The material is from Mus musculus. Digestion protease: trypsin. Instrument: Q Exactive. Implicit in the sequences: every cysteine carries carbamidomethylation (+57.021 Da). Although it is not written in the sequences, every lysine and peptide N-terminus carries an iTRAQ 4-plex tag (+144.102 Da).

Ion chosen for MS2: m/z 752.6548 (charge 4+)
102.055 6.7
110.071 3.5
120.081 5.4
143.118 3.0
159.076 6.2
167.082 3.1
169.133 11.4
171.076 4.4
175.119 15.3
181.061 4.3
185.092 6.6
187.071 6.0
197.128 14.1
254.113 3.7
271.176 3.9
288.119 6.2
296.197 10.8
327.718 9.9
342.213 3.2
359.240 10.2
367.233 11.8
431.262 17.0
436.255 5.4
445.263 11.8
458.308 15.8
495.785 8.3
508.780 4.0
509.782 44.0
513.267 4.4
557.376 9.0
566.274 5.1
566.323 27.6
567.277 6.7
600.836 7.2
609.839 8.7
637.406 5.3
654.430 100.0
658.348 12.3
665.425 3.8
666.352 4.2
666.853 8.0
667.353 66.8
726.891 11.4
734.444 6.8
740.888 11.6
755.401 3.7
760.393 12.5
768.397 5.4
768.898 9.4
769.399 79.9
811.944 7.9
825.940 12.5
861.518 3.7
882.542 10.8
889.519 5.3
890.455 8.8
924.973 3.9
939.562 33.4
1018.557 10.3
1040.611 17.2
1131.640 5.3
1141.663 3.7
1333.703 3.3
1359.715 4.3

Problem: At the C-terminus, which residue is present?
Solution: Arginine (R).

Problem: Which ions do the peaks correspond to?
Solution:
175.119 → y1 +R
359.240 → y3 +AI
458.308 → y4 +V
557.376 → y5 +V
654.430 → y6 +P
327.718 → y6 2+
882.542 → y8 +EV
939.562 → y9 +G
1040.611 → y10 +T
1141.663 → y11 +T
665.425 → b3 +KTF
889.519 → b5 +SH
445.263 → b5 2+
1018.557 → b6 +E
509.782 → b6 2+
1131.640 → b7 +L
566.323 → b7 2+
609.839 → b8 2+ +S
1333.703 → b9 +D
667.353 → b9 2+
740.888 → b10 2+ +F
769.399 → b11 2+ +G
513.267 → b11 3+
825.940 → b12 2+ +L
890.455 → b13 2+ +E
271.176 → y2-NH3
342.213 → y3-NH3
637.406 → y6-NH3
734.444 → b4-H2O
436.255 → b5-H2O 2+
600.836 → b8-H2O 2+
658.348 → b9-H2O 2+
760.393 → b11-H2O 2+
924.973 → b14-H2O 2+
861.518 → a5
159.076 → internal TG
169.133 → internal VP-CO
187.071 → internal GE
197.128 → internal VP
288.119 → internal TGE
296.197 → internal VPV
367.233 → internal PVVA
102.055 → Imm-E
110.071 → Imm-H
120.081 → Imm-F

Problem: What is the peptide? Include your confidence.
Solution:
1) KTFSHELSDFGLESTTGEVPVVAIR (confident)

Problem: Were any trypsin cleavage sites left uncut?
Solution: Cleavage was missed after K1, for a total of 1.